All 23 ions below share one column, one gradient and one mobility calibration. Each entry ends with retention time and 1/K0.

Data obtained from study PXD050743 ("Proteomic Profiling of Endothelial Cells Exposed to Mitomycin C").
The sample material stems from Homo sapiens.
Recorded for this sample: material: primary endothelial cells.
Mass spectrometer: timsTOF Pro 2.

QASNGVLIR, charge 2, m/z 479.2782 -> 1/K0 0.806, RT 14.7 min
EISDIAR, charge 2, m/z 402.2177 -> 1/K0 0.761, RT 13.9 min
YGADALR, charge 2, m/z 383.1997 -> 1/K0 0.738, RT 11.0 min
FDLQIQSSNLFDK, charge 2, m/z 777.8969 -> 1/K0 1.027, RT 48.6 min
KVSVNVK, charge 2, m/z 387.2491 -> 1/K0 0.750, RT 7.3 min
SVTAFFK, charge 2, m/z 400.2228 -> 1/K0 0.733, RT 28.6 min
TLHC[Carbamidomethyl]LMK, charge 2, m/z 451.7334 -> 1/K0 0.783, RT 11.2 min
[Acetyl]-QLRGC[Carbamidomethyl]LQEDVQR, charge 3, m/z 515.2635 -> 1/K0 0.763, RT 17.3 min
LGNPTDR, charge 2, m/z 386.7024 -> 1/K0 0.724, RT 7.0 min
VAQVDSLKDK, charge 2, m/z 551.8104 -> 1/K0 0.868, RT 9.1 min
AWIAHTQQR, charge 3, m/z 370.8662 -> 1/K0 0.736, RT 9.7 min
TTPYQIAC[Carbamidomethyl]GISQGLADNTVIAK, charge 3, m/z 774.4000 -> 1/K0 1.003, RT 55.2 min
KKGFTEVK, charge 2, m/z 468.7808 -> 1/K0 0.795, RT 6.0 min
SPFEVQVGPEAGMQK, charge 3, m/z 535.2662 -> 1/K0 0.833, RT 32.7 min
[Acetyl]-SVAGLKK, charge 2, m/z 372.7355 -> 1/K0 0.730, RT 11.5 min
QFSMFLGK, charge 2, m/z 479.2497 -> 1/K0 0.815, RT 38.2 min
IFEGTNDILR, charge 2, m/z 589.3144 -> 1/K0 0.884, RT 32.4 min
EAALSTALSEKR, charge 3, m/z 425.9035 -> 1/K0 0.768, RT 16.1 min
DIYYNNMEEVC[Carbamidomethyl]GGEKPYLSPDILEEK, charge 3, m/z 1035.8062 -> 1/K0 1.023, RT 49.3 min
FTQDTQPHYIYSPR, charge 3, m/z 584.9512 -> 1/K0 0.891, RT 19.7 min
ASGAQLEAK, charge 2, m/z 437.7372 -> 1/K0 0.770, RT 7.0 min
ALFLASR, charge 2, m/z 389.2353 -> 1/K0 0.754, RT 26.1 min
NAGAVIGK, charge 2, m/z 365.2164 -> 1/K0 0.709, RT 8.3 min